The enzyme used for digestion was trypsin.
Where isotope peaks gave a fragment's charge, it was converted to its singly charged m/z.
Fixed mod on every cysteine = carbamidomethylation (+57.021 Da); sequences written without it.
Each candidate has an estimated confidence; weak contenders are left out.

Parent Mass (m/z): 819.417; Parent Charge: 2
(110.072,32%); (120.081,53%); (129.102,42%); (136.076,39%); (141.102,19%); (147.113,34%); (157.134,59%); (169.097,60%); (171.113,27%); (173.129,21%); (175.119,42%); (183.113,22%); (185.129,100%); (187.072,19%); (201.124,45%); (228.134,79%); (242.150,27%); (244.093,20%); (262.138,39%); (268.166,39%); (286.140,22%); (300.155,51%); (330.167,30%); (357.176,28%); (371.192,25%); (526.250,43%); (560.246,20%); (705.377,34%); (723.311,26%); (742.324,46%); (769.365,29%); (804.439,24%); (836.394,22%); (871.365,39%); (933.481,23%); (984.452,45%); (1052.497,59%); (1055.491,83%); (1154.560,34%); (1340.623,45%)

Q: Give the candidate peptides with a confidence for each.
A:
#1 LALGEVALESETYDK (prob. 99%)

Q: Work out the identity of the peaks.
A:
129.102 → y1-H2O
136.076 → immonium Y
147.113 → y1
157.134 → a2
185.129 → b2
242.150 → internal ALG
262.138 → y2
286.140 → internal GEV
300.155 → internal LGE
330.167 → internal LES
357.176 → internal GEVA
371.192 → internal ALGE
526.250 → y4
742.324 → y6
871.365 → y7
984.452 → y8
1055.491 → y9
1154.560 → y10
1340.623 → y12

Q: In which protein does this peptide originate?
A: SFRICE_014541 (SFRICE_014541, A0A2H1VJI6, Spodoptera frugiperda), residues 211 to 225; number of other genes with the same peptide: 2.

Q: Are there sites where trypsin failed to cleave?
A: Zero missed sites.

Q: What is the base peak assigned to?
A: What appears at m/z 185.129 is b2, namely the first 2 residues (LA), charge 1+.

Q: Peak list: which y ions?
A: y1, y2, y4, y6, y7, y8, y9, y10 and y12.